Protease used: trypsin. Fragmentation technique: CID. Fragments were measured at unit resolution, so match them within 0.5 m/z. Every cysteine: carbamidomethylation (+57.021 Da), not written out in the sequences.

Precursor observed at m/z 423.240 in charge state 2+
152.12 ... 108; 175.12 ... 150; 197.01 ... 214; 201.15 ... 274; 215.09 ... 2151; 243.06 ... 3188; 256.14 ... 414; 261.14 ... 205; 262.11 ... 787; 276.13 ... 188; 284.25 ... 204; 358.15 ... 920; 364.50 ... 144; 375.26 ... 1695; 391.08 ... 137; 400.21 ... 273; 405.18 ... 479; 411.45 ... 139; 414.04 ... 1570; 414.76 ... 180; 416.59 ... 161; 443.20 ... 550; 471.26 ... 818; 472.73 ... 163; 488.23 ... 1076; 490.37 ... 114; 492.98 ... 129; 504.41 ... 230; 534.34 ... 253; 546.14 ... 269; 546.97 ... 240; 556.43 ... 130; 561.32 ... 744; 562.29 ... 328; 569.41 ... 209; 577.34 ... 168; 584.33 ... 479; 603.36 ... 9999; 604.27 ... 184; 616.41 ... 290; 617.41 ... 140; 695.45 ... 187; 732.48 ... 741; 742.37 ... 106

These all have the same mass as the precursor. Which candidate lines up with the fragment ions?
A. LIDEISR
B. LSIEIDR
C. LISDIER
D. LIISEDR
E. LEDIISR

Best fit: E
Ion matches (b and y): 7 for A, 5 for B, 2 for C, 3 for D and 10 for E.

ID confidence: 0.99
Ions assigned: 175.12 -> y1, 215.09 -> a2, 243.06 -> b2, 262.11 -> y2, 358.15 -> b3, 375.26 -> y3, 414.04 -> precursor-H2O++, 471.26 -> b4, 488.23 -> y4, 584.33 -> b5, 603.36 -> y5, 604.27 -> y5 isotope, 732.48 -> y6